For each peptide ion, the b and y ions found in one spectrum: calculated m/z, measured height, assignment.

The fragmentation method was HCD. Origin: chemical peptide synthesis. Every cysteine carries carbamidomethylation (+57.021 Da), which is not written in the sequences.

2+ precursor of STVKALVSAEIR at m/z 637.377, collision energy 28
    175.1190/120 y1
    189.0870/130 b2
    288.1554/40 b3
    288.2030/310 y2
    416.2504/70 b4
    417.2456/60 y3
    487.2875/330 b5
    488.2827/130 y4
    493.8033/540 y9^2
    543.3375/260 y10^2
    575.3148/410 y5
    593.8613/40 y11^2
    600.3715/200 b6
    674.3832/500 y6
    699.4399/130 b7
    786.4720/30 b8
    787.4672/600 y7
    858.5043/1000 y8
    986.5993/370 y9
    1085.6677/50 y10

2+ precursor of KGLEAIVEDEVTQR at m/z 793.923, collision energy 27
    175.1190/130 y1
    186.1237/40 b2
    299.2078/170 b3
    303.1775/40 y2
    404.2252/130 y3
    428.2504/290 b4
    499.2875/360 b5
    503.2936/160 y4
    612.3715/580 b6
    632.3362/410 y5
    711.4399/300 b7
    729.8754/30 y13^2
    747.3632/270 y6
    840.4825/130 b8
    876.4058/570 y7
    955.5095/200 b9
    975.4742/1000 y8
    1084.5521/80 b10
    1088.5582/470 y9
    1159.5953/440 y10
    1183.6205/80 b11
    1284.6682/30 b12
    1288.6379/220 y11
    1401.7220/70 y12
    1412.7268/30 b13
    1458.7434/270 y13

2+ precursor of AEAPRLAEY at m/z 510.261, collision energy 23
    182.0812/550 y1
    201.0870/1000 b2
    272.1241/350 b3
    311.1237/70 y2
    319.6847/30 b6^2
    355.2032/30 b7^2
    374.7030/90 y6^2
    382.1609/20 y3
    410.2216/280 y7^2
    419.7245/150 b8^2
    474.7429/30 y8^2
    525.2780/20 b5
    638.3621/170 b6
    651.3461/30 y5
    709.3992/240 b7
    748.3988/820 y6
    819.4359/890 y7
    838.4418/580 b8
    948.4785/30 y8

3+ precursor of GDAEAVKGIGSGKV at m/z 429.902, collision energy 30
    118.0863/180 y1
    173.0557/550 b2
    244.0928/300 b3
    246.1812/190 y2
    303.2027/120 y3
    373.1354/60 b4
    373.2320/480 y8^2
    390.2347/100 y4
    422.7662/250 y9^2
    444.1725/50 b5
    447.2562/610 y5
    458.2847/1000 y10^2
    522.8060/500 y11^2
    558.3246/510 y12^2
    560.3402/100 y6
    617.3617/680 y7
    728.3574/100 b8
    745.4567/390 y8
    844.5251/90 y9
    915.5622/90 y10